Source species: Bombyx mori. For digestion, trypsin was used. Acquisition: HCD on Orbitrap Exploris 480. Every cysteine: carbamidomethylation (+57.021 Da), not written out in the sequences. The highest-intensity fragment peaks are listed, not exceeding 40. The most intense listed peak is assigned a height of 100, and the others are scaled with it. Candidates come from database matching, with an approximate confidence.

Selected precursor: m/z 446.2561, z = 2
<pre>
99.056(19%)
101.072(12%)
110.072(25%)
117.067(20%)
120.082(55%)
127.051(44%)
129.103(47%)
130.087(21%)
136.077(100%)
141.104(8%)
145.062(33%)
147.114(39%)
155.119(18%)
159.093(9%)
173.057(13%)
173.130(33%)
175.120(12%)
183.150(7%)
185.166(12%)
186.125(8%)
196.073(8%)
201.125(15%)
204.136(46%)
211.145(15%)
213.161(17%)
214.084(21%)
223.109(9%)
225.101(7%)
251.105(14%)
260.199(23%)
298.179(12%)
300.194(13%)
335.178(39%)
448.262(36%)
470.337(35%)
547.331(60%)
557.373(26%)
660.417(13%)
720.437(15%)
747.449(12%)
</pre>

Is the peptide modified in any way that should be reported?
Negative.

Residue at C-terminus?
Lysine (K).

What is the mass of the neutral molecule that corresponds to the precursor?
(m/z − 1.00728) × 2 = 890.498 Da.

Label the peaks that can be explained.
  117.067 a2
  127.051 b2-H2O
  129.103 y1-H2O
  130.087 y1-NH3
  145.062 b2
  147.114 y1
  186.125 y2-H2O
  204.136 y2
  214.084 b3-H2O
  300.194 int. SIV
  335.178 y3
  448.262 y4
  547.331 y5
  660.417 y6
  747.449 y7

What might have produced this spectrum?
GSSIVLMGK
ID confidence: 0.99

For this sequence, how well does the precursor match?
Theoretical m/z = 446.2520, thus error = +9.1 ppm.

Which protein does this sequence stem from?
60S acidic ribosomal protein P0 (RpP0, Q5UAU1), residues 49 to 57 (shared; other genes: 1).

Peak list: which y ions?
y1, y2, y3, y4, y5, y6 and y7.